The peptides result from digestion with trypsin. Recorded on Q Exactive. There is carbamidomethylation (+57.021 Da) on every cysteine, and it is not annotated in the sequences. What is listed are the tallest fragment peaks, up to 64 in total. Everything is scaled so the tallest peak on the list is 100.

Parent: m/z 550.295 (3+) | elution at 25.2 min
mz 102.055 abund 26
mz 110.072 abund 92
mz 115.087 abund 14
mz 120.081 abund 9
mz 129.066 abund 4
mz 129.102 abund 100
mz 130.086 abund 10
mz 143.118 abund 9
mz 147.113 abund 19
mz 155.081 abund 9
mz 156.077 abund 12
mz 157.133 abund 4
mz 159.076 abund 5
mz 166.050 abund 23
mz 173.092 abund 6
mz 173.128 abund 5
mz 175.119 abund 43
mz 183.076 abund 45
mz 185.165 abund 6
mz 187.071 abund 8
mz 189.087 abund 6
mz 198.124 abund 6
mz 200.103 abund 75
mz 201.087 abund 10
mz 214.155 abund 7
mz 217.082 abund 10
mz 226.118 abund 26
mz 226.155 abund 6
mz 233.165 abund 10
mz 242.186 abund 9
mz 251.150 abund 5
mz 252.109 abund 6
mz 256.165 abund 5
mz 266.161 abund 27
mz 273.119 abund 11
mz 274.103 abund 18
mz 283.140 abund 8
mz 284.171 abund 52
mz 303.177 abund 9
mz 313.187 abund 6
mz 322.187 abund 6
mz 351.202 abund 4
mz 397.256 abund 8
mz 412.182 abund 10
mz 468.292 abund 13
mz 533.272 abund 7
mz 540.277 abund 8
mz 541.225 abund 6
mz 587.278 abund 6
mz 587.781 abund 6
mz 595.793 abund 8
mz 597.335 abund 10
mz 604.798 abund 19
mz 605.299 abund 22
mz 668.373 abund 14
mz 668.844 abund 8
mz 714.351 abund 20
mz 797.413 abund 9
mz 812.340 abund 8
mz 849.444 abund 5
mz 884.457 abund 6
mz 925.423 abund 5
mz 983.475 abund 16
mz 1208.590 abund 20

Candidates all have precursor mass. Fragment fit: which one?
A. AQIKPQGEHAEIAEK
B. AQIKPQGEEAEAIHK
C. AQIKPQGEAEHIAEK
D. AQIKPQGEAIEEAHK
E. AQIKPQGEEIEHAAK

Answer: B
Count of matched b and y ions: 8 for A, 13 for B, 9 for C, 9 for D and 9 for E.

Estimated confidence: 99%
Assigned peaks: {"102.06": "imm. E", "110.07": "imm. H", "129.10": "y1-H2O", "130.09": "y1-NH3", "147.11": "y1", "159.08": "int GE-CO", "173.09": "int EA-CO", "183.08": "b2-NH3", "187.07": "int GE", "198.12": "int PQ-CO", "200.10": "b2", "201.09": "int EA", "226.12": "int PQ", "226.16": "int KP", "242.19": "int IK", "251.15": "int IH", "266.16": "y2-H2O", "283.14": "int PQG", "284.17": "y2", "313.19": "b3", "322.19": "int AIH", "397.26": "y3", "412.18": "int PQGE", "468.29": "y4", "541.23": "int PQGEE", "595.79": "y11-H2O 2+", "597.34": "y5", "604.80": "y11 2+", "605.30": "y11 2+ isotope", "668.37": "y6", "668.84": "y12 2+", "797.41": "y7", "983.48": "y9", "1208.59": "y11"}